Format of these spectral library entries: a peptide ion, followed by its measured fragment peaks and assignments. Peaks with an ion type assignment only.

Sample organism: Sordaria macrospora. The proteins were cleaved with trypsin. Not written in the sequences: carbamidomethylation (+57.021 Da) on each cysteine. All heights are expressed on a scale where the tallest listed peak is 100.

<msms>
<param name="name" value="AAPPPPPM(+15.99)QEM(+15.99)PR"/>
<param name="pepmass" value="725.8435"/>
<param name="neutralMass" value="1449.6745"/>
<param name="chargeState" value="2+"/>
<mz>101.07 158.09 167.12 169.10 175.12 195.11 240.13 266.15 337.19 419.21 460.70 477.23 509.23 525.76 557.75 574.28 606.28 622.81 654.81 953.45 1017.45 1050.50 1114.50</mz>
<intensity>6 6 22 7 9 50 14 4 5 5 5 18 31 62 100 39 60 49 77 19 33 48 71</intensity>
<ion>"imm Q" "y1-NH3" "int(PP-CO)" "int(AP)" "y1" "int(PP)" "b3" "int(APP)" "b4" "y3" "y7++" "y8-CH4SO++" "y8++" "y9-CH4SO++" "y9++" "y10-CH4SO++" "y10++" "y11-CH4SO++" "y11++" "y8-CH4SO" "y8" "y9-CH4SO" "y9"</ion>
</msms>
Assignment confidence: 99%

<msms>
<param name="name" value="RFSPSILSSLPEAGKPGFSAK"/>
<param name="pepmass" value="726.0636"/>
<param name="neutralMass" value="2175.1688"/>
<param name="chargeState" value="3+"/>
<mz>199.11 227.10 298.14 305.18 355.16 483.25 557.28 575.29 588.32 606.32 688.38 791.44 801.46 862.48 870.47 888.49 947.53 957.51 975.52 991.52 1070.56 1088.58 1375.71</mz>
<intensity>4 7 4 1 1 5 2 7 2 31 36 11 13 16 9 2 3 25 27 5 4 100 2</intensity>
<ion>"int(PE-CO)" "int(PE)" "int(PEA)" "y3" "int(PEAG)" "int(PEAGK)" "b5-H2O" "b5" "y6-H2O" "y6" "b6" "y8" "b7" "y9" "b8-H2O" "b8" "a9" "b9-H2O" "b9" "y10" "y11-H2O" "y11" "y14"</ion>
</msms>
Assignment confidence: 99%

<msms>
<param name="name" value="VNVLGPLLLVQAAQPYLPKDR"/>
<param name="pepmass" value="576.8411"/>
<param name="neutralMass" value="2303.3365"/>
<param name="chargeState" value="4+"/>
<mz>175.12 185.16 186.12 197.09 199.18 200.10 211.14 213.16 214.12 227.17 228.13 233.13 261.12 268.17 271.14 290.15 299.17 313.19 324.23 341.22 370.21 381.25 399.20 444.75 483.29 515.29 628.37 635.33 676.40 693.42 789.49 791.44 806.52 888.49 902.56 919.59 1016.54 1087.58 1158.61</mz>
<intensity>8 5 2 2 2 8 2 1 22 1 6 5 5 6 9 2 2 9 2 2 2 7 2 2 3 30 6 3 6 8 6 5 12 100 2 3 10 10 11</intensity>
<ion>"y1" "int(VL-CO)" "a2" "b2-NH3" "int(LL-CO)" "int(QA)" "int(PL)" "int(VL)" "b2" "int(LL)" "int(VQ)" "int(PY-CO)" "int(PY)" "int(LGP)" "int(QAA)" "y2" "int(VQA)" "b3" "int(PLL)" "int(LVQ)" "int(VQAA)" "int(LGPL)" "int(QAAQ)" "y7++" "b5" "y4" "y5" "y11-NH3++" "b7-NH3" "b7" "b8-NH3" "y6" "b8" "y7" "b9-NH3" "b9" "y8" "y9" "y10"</ion>
</msms>
Assignment confidence: 99%